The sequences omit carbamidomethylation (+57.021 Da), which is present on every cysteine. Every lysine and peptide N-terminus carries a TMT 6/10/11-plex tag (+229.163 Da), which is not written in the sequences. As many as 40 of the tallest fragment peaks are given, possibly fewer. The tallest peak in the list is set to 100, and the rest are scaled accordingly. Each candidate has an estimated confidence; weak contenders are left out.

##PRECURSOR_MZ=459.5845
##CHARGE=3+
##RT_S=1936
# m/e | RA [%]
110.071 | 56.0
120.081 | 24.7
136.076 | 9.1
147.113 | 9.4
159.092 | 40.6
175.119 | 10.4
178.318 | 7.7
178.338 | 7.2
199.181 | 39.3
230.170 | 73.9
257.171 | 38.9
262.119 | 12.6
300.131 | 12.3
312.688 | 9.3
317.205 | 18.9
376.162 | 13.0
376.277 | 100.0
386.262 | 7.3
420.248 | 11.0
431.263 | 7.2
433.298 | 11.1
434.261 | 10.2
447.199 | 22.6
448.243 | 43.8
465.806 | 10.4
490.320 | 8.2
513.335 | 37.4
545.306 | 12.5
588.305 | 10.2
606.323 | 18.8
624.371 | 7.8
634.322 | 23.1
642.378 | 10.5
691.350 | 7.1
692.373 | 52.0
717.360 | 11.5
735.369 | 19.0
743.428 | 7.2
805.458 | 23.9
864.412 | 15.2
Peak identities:
376.277 y1+
230.170 tag ion
110.071 imm H
448.243 b2+
159.092 imm W
257.171 y2++
513.335 y2+
634.322 b3+
735.369 b4+
317.205 b1+
606.323 a3+
864.412 b5+
717.360 b4-H2O+
420.248 a2+
642.378 y3+
312.688 y3-H2O++
624.371 y3-H2O+
743.428 y4+
Putative peptide: SMWTEHK [99%]
Mods: only the fixed ones | Elemental formula: C56[13C]8H99N13[15N]2O16S | Cleavages seen: 6 of 6 | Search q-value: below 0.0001 | Taxon: Homo sapiens | Precursor neutral mass: 1375.732 Da

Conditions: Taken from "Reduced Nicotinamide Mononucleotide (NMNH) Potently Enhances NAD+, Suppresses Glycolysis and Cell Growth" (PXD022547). Source organism: Homo sapiens. Recorded for this sample: material: cultured cells. Protein digestion was performed with trypsin. MS2 spectra: HCD, acquired on Orbitrap Fusion Lumos.